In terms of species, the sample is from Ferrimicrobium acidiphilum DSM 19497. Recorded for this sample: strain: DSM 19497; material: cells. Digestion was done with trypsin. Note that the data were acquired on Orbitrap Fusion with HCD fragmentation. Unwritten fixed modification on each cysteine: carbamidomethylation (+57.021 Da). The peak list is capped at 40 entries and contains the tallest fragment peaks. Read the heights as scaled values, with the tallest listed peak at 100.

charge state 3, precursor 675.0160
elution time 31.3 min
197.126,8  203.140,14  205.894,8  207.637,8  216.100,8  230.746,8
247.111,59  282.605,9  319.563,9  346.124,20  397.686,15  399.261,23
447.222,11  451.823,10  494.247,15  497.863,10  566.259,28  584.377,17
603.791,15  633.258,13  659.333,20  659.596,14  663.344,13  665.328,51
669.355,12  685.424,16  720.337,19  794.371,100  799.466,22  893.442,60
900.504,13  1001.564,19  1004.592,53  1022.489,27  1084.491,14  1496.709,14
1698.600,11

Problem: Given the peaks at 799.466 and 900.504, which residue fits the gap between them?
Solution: The residue mass of threonine (T) is 101.048, which matches the gap of 101.038.

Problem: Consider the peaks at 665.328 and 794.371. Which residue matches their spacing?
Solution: Subtraction gives 129.043, which matches the residue mass of glutamate (E) (129.043).

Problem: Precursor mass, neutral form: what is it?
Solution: The neutral mass is 2022.026 Da, from (m/z − 1.00728) × 3.

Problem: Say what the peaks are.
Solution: 794.371 [b7] | 893.442 [b8] | 665.328 [b6] | 566.259 [b5] | 1022.489 [b9] | 399.261 [y4] | 799.466 [y8] | 720.337 [b13 2+] | 1001.564 [y10] | 584.377 [y6] | 685.424 [y7] | 397.686 [b7 2+] | 603.791 [b11-H2O 2+] | 203.140 [y2] | 1496.709 [b14] | 900.504 [y9] | 447.222 [b8 2+] | 216.100 [TN internal]

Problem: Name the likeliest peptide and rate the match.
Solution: HADELVEVETTNTGKPVAL
Reliability: firm

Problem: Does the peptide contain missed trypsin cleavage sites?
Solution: None were missed.

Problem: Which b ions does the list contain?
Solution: b5, b6, b7, b8, b9, b13 and b14.

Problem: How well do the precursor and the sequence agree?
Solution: By calculation the m/z is 675.0163, which means an error of -0.4 ppm.